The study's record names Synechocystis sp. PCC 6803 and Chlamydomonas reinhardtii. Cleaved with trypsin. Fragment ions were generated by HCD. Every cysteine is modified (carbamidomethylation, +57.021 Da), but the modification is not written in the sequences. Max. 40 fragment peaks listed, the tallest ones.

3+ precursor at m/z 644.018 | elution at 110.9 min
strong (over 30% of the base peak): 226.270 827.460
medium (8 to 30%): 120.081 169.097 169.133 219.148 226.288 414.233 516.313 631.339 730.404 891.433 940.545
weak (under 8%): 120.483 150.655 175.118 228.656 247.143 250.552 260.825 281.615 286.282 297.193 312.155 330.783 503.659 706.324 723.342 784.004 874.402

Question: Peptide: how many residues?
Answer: The peptide has 18 residues.

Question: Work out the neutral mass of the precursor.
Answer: 1929.032 Da, from (m/z − 1.00728) × 3.

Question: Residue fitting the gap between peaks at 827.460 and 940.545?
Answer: Gap: 113.085 | Match: leucine or isoleucine (L/I) | Residue mass: 113.084

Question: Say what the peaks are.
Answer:
y1 175.118
y4 516.313
y5 631.339
y6 730.404
y7 827.460
y7^2+ 414.233
y8 940.545
b2 247.143
b7 723.342
b9 891.433
b7-NH3 706.324
b9-NH3 874.402
a2 219.148
int PA 169.097
int PVD 312.155
imm F 120.081

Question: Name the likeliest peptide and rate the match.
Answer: VFNFSAGPAVLPVDVLER (prob. 0.99)